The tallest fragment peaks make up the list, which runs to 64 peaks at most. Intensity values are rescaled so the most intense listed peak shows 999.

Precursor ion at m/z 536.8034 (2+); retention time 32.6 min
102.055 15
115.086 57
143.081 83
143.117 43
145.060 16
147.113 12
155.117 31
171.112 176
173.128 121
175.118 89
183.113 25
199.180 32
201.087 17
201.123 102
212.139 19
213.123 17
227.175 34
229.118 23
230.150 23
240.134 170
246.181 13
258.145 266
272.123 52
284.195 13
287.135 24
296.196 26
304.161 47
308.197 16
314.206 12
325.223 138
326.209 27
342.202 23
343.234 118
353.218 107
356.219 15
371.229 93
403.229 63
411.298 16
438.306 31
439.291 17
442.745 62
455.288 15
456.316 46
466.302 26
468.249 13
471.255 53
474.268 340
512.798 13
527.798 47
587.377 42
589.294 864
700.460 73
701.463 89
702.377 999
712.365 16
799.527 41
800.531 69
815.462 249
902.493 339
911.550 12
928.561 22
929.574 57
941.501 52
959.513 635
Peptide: LGSLLDAVER
Match confidence: very strong, 99%
Modifications: none; Bond coverage: 9 of 9; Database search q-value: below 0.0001; Protein: DUF2269 family protein (FEAC_05710, A0A0D8FYT3); Precursor neutral mass: 1071.592 Da; Order not shown by the fragments: none
Matched peaks: 175.118 is y1; 304.161 is y2; 403.229 is y3; 474.268 is y4; 589.294 is y5; 702.377 is y6; 815.462 is y7; 902.493 is y8; 959.513 is y9; 171.112 is b2; 258.145 is b3; 371.229 is b4; 287.135 is y2-NH3; 442.745 is y8-H2O^2; 941.501 is y9-H2O; 471.255 is y9-H2O^2; 240.134 is b3-H2O; 353.218 is b4-H2O; 466.302 is b5-H2O; 143.117 is a2; 230.150 is a3; 343.234 is a4; 527.798 is p-H2O^2; 145.060 is int(GS); 173.128 is int(SL-CO); 183.113 is int(SL-H2O); 199.180 is int(LL-CO); 201.123 is int(SL); 227.175 is int(LL); 229.118 is int(LD); 296.196 is int(SLL-H2O); 314.206 is int(SLL); 342.202 is int(LLD); 102.055 is imm. E

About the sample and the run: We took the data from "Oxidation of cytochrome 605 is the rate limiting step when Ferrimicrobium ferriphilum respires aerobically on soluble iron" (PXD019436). The sample was prepared from Ferrimicrobium acidiphilum DSM 19497. Cells lysed in 1% SDS with sonication, reduced with TCEP, alkylated with iodoacetamide, chloroform-methanol precipitated, trypsin digested, SepPak cleaned, basic reverse phase fractionated into 12 fractions; nano C18 LC on Orbitrap Fusion, DDA HCD. Conditions of this sample: strain: DSM 19497; material: cells. Digestion of the proteins employed trypsin. The measurements used Orbitrap Fusion as the mass spectrometer and HCD for fragmentation.